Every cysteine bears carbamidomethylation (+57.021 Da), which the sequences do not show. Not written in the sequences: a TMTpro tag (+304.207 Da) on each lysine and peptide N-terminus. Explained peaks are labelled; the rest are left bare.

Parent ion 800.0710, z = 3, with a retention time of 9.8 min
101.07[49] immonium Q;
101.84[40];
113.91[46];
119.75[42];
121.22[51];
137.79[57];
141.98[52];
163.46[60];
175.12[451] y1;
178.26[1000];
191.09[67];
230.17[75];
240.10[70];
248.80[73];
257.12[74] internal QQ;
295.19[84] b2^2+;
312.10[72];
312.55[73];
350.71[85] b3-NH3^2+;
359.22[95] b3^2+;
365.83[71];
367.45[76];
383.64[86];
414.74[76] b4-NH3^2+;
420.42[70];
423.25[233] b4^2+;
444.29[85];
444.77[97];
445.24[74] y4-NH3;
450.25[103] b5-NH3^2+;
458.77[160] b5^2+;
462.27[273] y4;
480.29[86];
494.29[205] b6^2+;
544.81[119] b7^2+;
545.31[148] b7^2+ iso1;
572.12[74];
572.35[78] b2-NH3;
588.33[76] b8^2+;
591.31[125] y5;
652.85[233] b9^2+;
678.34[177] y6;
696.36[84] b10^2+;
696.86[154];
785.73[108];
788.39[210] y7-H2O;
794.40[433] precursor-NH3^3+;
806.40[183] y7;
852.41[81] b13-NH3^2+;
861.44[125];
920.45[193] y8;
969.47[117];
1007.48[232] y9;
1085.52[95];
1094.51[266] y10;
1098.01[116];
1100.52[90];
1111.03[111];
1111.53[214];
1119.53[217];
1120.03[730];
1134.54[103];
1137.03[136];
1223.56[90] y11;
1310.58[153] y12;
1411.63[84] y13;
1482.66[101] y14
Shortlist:
1. RQQQAATSESSNQSETSVR [0.99]
Molecular formula: C88[13C]7H161N31[15N]2O39
Calculated mass: 2397.1805 Da
Intensity explained: 51%
Backbone bonds with an ion: 15 of 18
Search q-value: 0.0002
From protein: E3 ubiquitin-protein ligase HUWE1 (Huwe1, Q7TMY8)
Residues whose order the peaks leave open: R1-Q2, T16-V18

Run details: Source species: Mus musculus. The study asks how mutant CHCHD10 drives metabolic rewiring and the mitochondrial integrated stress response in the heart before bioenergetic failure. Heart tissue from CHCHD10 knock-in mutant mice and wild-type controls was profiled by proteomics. Conditions of this sample: material: heart. Digested with trypsin. Mass spectrometer: Orbitrap Fusion Lumos. Fragmentation method: HCD.